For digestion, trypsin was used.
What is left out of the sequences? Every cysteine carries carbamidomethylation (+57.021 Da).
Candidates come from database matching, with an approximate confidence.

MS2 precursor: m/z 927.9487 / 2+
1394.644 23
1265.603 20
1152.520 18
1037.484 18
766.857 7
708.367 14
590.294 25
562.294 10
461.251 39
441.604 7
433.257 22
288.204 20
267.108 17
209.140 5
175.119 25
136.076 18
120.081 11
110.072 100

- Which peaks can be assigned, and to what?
  175.119: y1 | 288.204: y2 | 708.367: y5 | 1037.484: y8 | 1152.520: y9 | 1265.603: y10 | 1394.644: y11 | 461.251: b4 | 590.294: b5 | 433.257: a4 | 267.108: int HE | 110.072: immonium H | 136.076: immonium Y

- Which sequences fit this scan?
  [Gln->pyro-Glu]-QLVHELDEAEYQEIR
Reliability: 0.99

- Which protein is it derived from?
  Proteasome activator complex subunit 1 (Psme1, Q63797), residues 199 to 213.

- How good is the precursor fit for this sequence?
  Using the theoretical m/z of 927.9471, one obtains an error of +1.8 ppm.

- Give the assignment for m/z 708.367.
  m/z 708.367 represents y5, namely the last 5 residues (YQEIR), charge 1+.

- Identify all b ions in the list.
  b4 and b5.